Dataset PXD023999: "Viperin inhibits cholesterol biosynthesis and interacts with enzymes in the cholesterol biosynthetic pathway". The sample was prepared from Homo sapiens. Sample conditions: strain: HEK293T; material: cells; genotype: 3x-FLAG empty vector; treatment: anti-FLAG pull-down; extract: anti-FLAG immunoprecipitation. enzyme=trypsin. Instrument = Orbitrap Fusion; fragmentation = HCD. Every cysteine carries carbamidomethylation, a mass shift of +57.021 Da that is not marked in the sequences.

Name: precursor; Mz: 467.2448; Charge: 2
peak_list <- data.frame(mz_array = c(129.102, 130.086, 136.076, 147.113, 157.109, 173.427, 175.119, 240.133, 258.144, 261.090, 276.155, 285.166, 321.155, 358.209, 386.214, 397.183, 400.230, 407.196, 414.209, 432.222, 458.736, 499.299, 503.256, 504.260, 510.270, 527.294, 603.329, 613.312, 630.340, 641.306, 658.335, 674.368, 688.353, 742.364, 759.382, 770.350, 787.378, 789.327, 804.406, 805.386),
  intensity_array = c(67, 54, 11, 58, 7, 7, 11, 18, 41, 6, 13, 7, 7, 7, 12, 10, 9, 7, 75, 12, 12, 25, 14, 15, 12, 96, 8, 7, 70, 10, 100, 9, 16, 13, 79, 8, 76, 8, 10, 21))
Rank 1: RQELMEK (confidence 0.99)
Mods: none; Molecular formula: C38H68N12O13S; Mass error: +0.1 ppm; Matched intensity: 82%; Cleavages seen: 5 of 6; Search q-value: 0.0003; Protein match: A-kinase anchor protein 8 (AKAP8, O43823); Protein positions: 448-454; Precursor neutral mass: 932.475 Da
Fragment matches:
| m/z | ion |
|---|---|
| 147.11 | y1+ +K |
| 276.16 | y2+ +E |
| 407.20 | y3+ +M |
| 285.17 | b2+ +RQ |
| 414.21 | b3+ +E |
| 527.29 | b4+ +L |
| 658.34 | b5+ +M |
| 787.38 | b6+ +E |
| 129.10 | y1-H2O+ |
| 130.09 | y1-NH3+ |
| 258.14 | y2-H2O+ |
| 503.26 | y4-NH3+ |
| 397.18 | b3-NH3+ |
| 510.27 | b4-NH3+ |
| 641.31 | b5-NH3+ |
| 321.16 | b5-NH3++ |
| 770.35 | b6-NH3+ |
| 386.21 | a3+ |
| 499.30 | a4+ |
| 630.34 | a5+ |
| 759.38 | a6+ |
| 458.74 | precursor-NH3++ |
| 261.09 | int(ME) |